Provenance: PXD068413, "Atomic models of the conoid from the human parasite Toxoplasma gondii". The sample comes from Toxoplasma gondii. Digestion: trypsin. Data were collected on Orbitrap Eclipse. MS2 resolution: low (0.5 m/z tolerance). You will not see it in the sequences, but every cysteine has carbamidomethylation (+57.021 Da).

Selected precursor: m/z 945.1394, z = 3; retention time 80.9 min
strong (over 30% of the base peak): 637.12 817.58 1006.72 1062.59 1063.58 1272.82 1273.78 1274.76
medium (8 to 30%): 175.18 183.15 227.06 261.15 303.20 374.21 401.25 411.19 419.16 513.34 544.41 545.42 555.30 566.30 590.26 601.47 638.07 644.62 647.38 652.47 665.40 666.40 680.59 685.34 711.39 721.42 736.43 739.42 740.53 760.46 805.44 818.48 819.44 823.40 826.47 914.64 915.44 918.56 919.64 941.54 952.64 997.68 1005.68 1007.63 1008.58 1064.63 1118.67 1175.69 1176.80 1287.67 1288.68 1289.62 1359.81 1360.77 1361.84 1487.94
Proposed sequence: LM[+15.9949]SAFVASPSPELGASPLGSTGSEGLAGAR
Certainty: very high
Other candidates: none found
Modifications: oxidation on M2
Chemical formula: C121H197N33O43S
Calculated monoisotopic mass: 2832.3964 Da
Precursor mass error: -0.0 ppm
Explained intensity: 57%
Backbone bonds with an ion: 18 of 29
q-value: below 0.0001
From protein: Myosin J (TGME49_257470, A0A125YHI7)
Assignments:
m/z 175.18: y1
m/z 261.15: b2
m/z 303.20: y3
m/z 374.21: y4
m/z 401.25: b4-H2O
m/z 544.41: y6
m/z 545.42: y6 13C
m/z 566.30: b5
m/z 637.12: y14^2
m/z 647.38: b6-H2O
m/z 665.40: b6
m/z 680.59: y15^2
m/z 736.43: b7
m/z 760.46: y8
m/z 805.44: b8-H2O
m/z 817.58: y9
m/z 818.48: y9 13C
m/z 823.40: b8
m/z 918.56: y10
m/z 1005.68: y11
m/z 1062.59: y12
m/z 1063.58: y12 13C
m/z 1175.69: y13
m/z 1176.80: y13 13C
m/z 1272.82: y14
m/z 1273.78: y14 13C
m/z 1359.81: y15
m/z 1487.94: y17